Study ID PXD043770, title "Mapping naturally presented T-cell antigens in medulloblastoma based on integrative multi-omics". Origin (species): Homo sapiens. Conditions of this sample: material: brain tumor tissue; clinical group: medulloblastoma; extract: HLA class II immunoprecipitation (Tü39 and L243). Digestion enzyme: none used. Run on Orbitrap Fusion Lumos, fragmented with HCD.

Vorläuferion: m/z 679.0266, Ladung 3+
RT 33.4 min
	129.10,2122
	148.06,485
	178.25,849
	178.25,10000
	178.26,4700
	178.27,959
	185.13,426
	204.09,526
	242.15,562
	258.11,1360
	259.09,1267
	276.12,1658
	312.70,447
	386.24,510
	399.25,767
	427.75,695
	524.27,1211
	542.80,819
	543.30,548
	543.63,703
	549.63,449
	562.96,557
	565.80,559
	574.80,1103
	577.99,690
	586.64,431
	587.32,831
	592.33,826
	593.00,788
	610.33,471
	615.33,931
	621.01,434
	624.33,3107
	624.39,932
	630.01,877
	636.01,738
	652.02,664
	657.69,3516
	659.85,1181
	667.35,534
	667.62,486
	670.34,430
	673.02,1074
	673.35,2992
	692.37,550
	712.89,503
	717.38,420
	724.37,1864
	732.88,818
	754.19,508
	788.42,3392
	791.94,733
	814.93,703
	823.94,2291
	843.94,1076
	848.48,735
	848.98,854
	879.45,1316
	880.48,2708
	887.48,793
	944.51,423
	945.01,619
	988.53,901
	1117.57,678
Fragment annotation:
148.06 → y(1) +E
276.12 → y(2) +Q
717.38 → y(6)
788.42 → y(7) +A
887.48 → y(8) +V
988.53 → y(9) +T
1117.57 → y(10) +E
399.25 → b(3) +RKN
624.39 → b(5) +PK
312.70 → b(5)^2
386.24 → b(6)^2 +F
524.27 → b(8)^2 +M(ox)E
574.80 → b(9)^2 +T
624.33 → b(10)^2 +V
659.85 → b(11)^2 +A
724.37 → b(12)^2 +E
823.94 → b(14)^2 +KA
880.48 → b(15)^2 +L
944.51 → b(16)^2 +Q
258.11 → y(2)-H2O
259.09 → y(2)-NH3
565.80 → b(9)-H2O^2
615.33 → b(10)-H2O^2
814.93 → b(14)-H2O^2
657.69 → prec-CH4SO^3
673.02 → prec-H2O^3
673.35 → prec-NH3^3
185.13 → AL internal
242.15 → LQ internal
945.01 → b(16)^2 M+1
Peptide: RKNPKFM(ox)ETVAEKALQE (prob. 99%)
Mods: oxidation on M7
Molecular formula: C88H147N25O28S
Calculated monoisotopic mass: 2034.0568 Da
Backbone bonds with an ion: 12 of 16
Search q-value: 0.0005
Protein match: Clusterin (CLU, P10909)
Order taken from the database: R1-N3, P4-K5, K13-A14